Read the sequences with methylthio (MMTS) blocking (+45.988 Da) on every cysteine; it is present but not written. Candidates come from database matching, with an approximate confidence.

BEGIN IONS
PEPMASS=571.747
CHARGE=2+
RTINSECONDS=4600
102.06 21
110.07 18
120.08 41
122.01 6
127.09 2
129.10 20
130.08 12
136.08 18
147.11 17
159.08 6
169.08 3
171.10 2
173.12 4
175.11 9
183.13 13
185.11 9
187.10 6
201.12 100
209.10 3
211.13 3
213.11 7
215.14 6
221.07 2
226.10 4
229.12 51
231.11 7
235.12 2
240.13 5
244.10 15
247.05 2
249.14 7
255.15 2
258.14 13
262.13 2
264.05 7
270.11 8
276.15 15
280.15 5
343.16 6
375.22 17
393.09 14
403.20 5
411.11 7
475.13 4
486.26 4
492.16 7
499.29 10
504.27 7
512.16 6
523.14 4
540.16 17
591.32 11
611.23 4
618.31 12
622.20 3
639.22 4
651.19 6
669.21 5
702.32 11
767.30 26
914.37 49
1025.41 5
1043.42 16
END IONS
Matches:
1) VEFCNEVEK - very high, 99%
Molecular formula: C48H75N11O17S2; Calculated monoisotopic mass: 1141.4784 Da; Share of listed intensity explained: 62%; Neutral mass: 1141.479 Da; Order taken from the database: none
What each peak is:
* 147.11 = y1
* 276.15 = y2
* 375.22 = y3
* 504.27 = y4
* 618.31 = y5
* 767.30 = y6
* 914.37 = y7
* 1043.42 = y8
* 229.12 = b2
* 639.22 = b5
* 258.14 = y2-H2O
* 486.26 = y4-H2O
* 1025.41 = y8-H2O
* 622.20 = b5-NH3
* 201.12 = a2
* 611.23 = a5
* 343.16 = int NEV
* 393.09 = int CNE
* 411.11 = int FCN
* 492.16 = int CNEV
* 540.16 = int EFCN
* 102.06 = imm E
* 120.08 = imm F

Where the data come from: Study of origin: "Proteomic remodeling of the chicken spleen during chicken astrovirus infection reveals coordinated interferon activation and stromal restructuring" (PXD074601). Species sampled: Gallus gallus. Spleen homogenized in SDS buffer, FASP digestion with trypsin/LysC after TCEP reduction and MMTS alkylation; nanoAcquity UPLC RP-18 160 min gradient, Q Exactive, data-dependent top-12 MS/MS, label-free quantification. Experimental condition: strain: specific-pathogen-free White Leghorn; material: spleen; time: 4 days post-infection. Proteins were proteolysed with trypsin. Tandem mass spectra were obtained on Q Exactive.